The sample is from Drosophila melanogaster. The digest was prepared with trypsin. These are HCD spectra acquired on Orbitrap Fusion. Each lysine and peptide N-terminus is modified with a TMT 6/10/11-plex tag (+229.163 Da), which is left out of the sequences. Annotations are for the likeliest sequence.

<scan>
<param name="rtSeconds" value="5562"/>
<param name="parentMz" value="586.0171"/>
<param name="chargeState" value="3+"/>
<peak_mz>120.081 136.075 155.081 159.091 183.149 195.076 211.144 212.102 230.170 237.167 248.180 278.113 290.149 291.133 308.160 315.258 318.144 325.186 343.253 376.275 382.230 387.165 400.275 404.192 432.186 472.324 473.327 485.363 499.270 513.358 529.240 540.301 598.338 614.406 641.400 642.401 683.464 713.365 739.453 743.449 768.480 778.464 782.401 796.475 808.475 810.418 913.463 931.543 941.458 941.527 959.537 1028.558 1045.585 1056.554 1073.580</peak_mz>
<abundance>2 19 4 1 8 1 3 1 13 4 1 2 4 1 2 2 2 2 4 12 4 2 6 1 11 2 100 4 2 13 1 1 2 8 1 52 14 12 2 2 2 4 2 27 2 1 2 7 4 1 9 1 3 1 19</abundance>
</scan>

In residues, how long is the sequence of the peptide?
The peptide has 12 residues.

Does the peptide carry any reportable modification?
No, nothing to report.

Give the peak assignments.
376.275 y1, 473.327 y2, 237.167 y2²⁺, 683.464 y4, 343.253 b1, 400.275 b2, 513.358 b3, 642.401 b4, 739.453 b5, 796.475 b6, 959.537 b7, 1073.580 b8, 778.464 b6-H2O, 941.527 b7-H2O, 1056.554 b8-NH3, 315.258 a1, 485.363 a3, 614.406 a4, 768.480 a6, 931.543 a7, 1045.585 a8, 155.081 internal-PG, 183.149 internal-PL-CO, 211.144 internal-PL, 212.102 internal-NP, 278.113 internal-YN, 318.144 internal-PGY, 325.186 internal-NPL, 432.186 internal-PGYN, 529.240 internal-PGYNP, 136.075 immonium Y, 230.170 cleaved tag

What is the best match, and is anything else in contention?
LGLEPGYNPLPK [0.99]

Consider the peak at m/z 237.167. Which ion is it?
m/z 237.167 is y2²⁺: the last 2 residues (PK), charge 2+.

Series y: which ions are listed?
y1, y2 and y4.